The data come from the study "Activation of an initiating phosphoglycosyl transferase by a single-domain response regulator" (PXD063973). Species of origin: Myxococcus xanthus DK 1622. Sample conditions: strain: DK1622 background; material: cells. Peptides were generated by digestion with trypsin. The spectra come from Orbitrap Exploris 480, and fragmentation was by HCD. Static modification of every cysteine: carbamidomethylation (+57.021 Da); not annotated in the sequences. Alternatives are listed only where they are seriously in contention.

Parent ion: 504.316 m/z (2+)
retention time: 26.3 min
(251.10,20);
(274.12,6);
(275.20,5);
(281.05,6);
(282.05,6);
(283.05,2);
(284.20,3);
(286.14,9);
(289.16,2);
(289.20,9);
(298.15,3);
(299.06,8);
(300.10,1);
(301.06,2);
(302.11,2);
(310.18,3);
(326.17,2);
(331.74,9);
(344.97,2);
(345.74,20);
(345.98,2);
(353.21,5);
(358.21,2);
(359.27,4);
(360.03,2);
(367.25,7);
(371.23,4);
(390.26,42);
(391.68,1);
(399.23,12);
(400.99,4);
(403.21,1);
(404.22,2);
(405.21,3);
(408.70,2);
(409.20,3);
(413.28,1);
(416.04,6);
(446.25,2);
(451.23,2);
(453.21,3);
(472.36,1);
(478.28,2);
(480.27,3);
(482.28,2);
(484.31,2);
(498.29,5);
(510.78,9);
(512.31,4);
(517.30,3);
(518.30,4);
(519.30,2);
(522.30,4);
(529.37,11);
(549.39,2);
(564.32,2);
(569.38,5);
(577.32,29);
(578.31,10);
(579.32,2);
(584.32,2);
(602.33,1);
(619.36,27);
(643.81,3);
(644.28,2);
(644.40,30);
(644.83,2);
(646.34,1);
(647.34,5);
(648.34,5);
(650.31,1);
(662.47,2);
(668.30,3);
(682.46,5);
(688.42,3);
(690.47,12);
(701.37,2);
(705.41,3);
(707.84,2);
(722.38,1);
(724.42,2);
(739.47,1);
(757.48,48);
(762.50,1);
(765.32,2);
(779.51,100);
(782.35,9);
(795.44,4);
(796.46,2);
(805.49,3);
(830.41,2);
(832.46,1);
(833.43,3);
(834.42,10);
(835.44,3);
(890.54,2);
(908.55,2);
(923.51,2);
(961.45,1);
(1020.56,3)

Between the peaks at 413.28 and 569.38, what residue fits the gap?
Here the gap is 156.10, a match for arginine (R) with its residue mass of 156.10.

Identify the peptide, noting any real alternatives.
1. VEPLRPILA - 0.99

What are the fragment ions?
y4 at 413.28, y5 at 569.38, y6 at 682.46, y7 at 779.51, y7^2 at 390.26, y8 at 908.55, b3 at 326.17, b7 at 805.49, y8-H2O at 890.54, int. PLR at 367.25, int. PLRPIL at 690.47
Likely co-fragmented peptide: HSLDTNNIPFLSR (3+, m/z 505.26): b4 at 453.21, y4 at 522.30, y5 at 619.36, b6 at 668.30, b7 at 782.35